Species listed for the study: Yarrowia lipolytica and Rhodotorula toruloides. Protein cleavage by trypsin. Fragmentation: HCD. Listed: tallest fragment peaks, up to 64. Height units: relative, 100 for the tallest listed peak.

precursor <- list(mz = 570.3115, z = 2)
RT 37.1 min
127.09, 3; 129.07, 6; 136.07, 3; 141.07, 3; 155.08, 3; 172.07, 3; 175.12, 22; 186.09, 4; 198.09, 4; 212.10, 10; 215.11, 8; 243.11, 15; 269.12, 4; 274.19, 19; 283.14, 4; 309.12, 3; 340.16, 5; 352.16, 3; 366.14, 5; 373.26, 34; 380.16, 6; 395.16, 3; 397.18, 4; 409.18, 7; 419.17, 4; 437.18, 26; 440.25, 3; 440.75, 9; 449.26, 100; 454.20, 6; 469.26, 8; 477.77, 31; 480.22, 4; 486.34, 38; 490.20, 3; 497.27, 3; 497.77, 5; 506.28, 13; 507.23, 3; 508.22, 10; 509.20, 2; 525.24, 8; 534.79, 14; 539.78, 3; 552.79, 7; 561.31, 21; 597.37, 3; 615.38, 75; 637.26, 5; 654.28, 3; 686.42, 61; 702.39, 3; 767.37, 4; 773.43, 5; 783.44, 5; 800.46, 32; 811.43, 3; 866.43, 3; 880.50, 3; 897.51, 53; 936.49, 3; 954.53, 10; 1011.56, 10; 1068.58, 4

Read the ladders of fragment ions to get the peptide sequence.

The neutral mass calculated from the precursor m/z 570.3115 and charge 2+ is 1138.608 Da.

Beginning at water plus a proton (19.018), read the y ions from the C-terminus:
y1 175.12: +156.10 = R
y2 274.19: +99.07 = V
y3 373.26: +99.07 = V
y4 486.34: +113.08 = L/I
y5 615.38: +129.04 = E
y6 686.42: +71.04 = A
y7 800.46: +114.04 = N
y8 897.51: +97.05 = P
y9 954.53: +57.02 = G
y10 1011.56: +57.03 = G
y11 1068.58: +57.02 = G
Last y -> MH+ (whole peptide): 71.04 = A

b-ion ladder, read starting at the N-terminus, from a single proton (1.007):
b ion 129.07: +128.06 = maybe Q, or A + G; order not shown
b ion 186.09: +57.02 = G
b ion 243.11: +57.02 = G
b ion 340.16: +97.05 = P
b ion 454.20: +114.04 = N
b ion 525.24: +71.04 = A
b ion 654.28: +129.04 = E
b ion 767.37: +113.09 = L/I
b ion 866.43: +99.06 = V
(MH+ - H2O) less the final b ion: 255.18 = maybe R + V; order not shown

The peptide assignment is AGGGPNAEIVVR, for which the calculated mass is 1138.609 Da. The mass differences alone cannot distinguish L from I.

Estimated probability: 99%
Peak labels:
m/z 175.12: y1+ +R
m/z 274.19: y2+ +V
m/z 373.26: y3+ +V
m/z 486.34: y4+ +I
m/z 615.38: y5+ +E
m/z 686.42: y6+ +A
m/z 800.46: y7+ +N
m/z 897.51: y8+ +P
m/z 449.26: y8++
m/z 954.53: y9+ +G
m/z 477.77: y9++
m/z 1011.56: y10+ +G
m/z 506.28: y10++
m/z 1068.58: y11+ +G
m/z 534.79: y11++
m/z 129.07: b2+ +AG
m/z 186.09: b3+ +G
m/z 243.11: b4+ +G
m/z 340.16: b5+ +P
m/z 454.20: b6+ +N
m/z 525.24: b7+ +A
m/z 654.28: b8+ +E
m/z 767.37: b9+ +I
m/z 866.43: b10+ +V
m/z 597.37: y5-H2O+
m/z 783.44: y7-NH3+
m/z 880.50: y8-NH3+
m/z 440.25: y8-H2O++
m/z 440.75: y8-NH3++
m/z 469.26: y9-NH3++
m/z 497.27: y10-H2O++
m/z 497.77: y10-NH3++
m/z 437.18: b6-NH3+
m/z 507.23: b7-H2O+
m/z 508.22: b7-NH3+
m/z 637.26: b8-NH3+
m/z 215.11: a4+
m/z 561.31: p-H2O++
m/z 127.09: GP-CO internal
m/z 155.08: GP internal
m/z 172.07: GGG internal
m/z 212.10: PN internal
m/z 269.12: GPN internal
m/z 283.14: PNA internal